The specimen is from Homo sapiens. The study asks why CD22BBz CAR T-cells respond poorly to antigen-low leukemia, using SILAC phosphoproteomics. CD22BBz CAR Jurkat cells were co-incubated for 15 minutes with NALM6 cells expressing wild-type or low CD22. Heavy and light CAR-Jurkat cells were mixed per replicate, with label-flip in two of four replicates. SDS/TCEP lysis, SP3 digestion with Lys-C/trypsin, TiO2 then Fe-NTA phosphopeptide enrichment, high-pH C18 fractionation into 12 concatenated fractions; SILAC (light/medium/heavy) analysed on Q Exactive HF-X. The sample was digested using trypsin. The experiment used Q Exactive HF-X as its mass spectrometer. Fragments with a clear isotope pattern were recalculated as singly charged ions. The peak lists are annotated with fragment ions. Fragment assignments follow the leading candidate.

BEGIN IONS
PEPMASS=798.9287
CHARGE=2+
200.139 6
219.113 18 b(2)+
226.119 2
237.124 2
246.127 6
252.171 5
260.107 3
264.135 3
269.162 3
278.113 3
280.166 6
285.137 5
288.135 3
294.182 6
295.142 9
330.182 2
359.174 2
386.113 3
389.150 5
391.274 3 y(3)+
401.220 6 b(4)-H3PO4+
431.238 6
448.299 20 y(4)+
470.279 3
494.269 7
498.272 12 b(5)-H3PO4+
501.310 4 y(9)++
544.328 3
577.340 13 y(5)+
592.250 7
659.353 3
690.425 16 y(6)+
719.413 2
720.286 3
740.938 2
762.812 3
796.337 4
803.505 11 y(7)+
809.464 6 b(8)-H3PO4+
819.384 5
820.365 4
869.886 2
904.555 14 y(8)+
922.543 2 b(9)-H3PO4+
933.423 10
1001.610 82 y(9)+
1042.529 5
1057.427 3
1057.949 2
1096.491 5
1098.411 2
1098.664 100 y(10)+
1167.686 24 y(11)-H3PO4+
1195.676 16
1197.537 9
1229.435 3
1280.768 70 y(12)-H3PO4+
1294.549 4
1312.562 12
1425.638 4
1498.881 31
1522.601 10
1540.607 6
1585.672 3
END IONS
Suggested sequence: AFLS(+79.97)PPTLLEGPLR(+6.02) [99%]
PTMs: phosphorylation on S4 and a heavy SILAC label on R14
Formula: C65[13C]6H116N17O22P
Calculated monoisotopic mass: 1595.8420 Da
Error: +0.5 ppm
Cleavages seen: 9 of 13
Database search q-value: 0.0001
From protein: Melanoma inhibitory activity protein 2 (MIA2, Q96PC5)
Species: Homo sapiens